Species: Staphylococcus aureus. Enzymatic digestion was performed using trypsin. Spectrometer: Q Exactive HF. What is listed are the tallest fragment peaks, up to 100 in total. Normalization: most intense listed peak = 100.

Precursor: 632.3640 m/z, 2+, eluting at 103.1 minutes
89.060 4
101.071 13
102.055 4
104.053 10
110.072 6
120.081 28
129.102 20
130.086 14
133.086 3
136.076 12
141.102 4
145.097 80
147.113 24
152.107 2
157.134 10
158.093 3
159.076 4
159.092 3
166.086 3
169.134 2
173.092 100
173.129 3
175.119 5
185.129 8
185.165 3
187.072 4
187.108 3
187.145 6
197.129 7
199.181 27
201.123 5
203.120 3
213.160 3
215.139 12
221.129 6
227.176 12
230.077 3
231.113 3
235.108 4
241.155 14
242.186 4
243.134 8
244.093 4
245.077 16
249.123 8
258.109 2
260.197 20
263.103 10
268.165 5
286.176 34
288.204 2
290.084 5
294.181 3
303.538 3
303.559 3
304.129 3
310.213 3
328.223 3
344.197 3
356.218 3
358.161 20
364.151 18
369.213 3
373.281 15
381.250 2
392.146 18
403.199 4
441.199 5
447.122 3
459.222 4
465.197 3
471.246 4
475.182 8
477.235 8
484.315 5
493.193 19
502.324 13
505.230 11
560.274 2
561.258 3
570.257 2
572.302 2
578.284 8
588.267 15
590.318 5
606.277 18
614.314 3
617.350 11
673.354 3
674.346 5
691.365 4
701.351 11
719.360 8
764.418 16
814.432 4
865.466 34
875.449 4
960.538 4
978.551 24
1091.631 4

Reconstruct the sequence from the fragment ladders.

In neutral form, the 2+ precursor at m/z 632.3640 has a mass of 1262.713 Da.

Reading from the C-terminal end, the y series starts at water plus a proton (19.018):
y1 147.113: +128.095 = K
y2 260.197: +113.084 = L/I
y3 373.281: +113.084 = L/I
y4 502.324: +129.043 = E
y5 617.350: +115.026 = D
y6 764.418: +147.068 = F
y7 865.466: +101.048 = T
y8 978.551: +113.085 = L/I
y9 1091.631: +113.080 = L/I
Going from the last y ion to the whole peptide (MH+): 172.09 = a gap that could be A + T

Reading from the N-terminal end, the b series starts at a proton (1.007):
b2 173.092: +172.085 = a gap that could be A + T
b3 286.176: +113.084 = L/I

From these steps alone: [172.085]LLTFDELLK. L stands for leucine or isoleucine, which have the same mass.

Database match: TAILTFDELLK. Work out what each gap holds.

172.085: TA, 172.085 by calculation
Calculated mass 1262.712 Da; observed 1262.713 Da.

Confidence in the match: high
Interpreted peaks: 102.06: imm. E | 120.08: imm. F | 129.10: y1-H2O | 130.09: y1-NH3 | 145.10: a2 | 147.11: y1 | 157.13: int(AI-CO) | 173.09: b2 | 185.13: int(AI) | 187.15: int(LT-CO) | 197.13: int(LT-H2O) | 199.18: int(IL-CO) | 215.14: int(LT) | 221.13: int(TF-CO) | 227.18: int(IL) | 231.11: int(TF-H2O) | 235.11: int(FD-CO) | 242.19: y2-H2O | 243.13: int(EL) | 245.08: int(DE) | 249.12: int(TF) | 260.20: y2 | 263.10: int(FD) | 268.17: b3-H2O | 286.18: b3 | 310.21: int(ILT-H2O) | 328.22: int(ILT) | 356.22: int(ELL) | 358.16: int(DEL) | 364.15: int(TFD) | 373.28: y3 | 381.25: b4-H2O | 392.15: int(FDE) | 471.25: int(DELL) | 477.24: int(LTFD) | 484.32: y4-H2O | 493.19: int(TFDE) | 502.32: y4 | 505.23: int(FDEL) | 617.35: y5 | 764.42: y6 | 865.47: y7 | 960.54: y8-H2O | 978.55: y8 | 1091.63: y9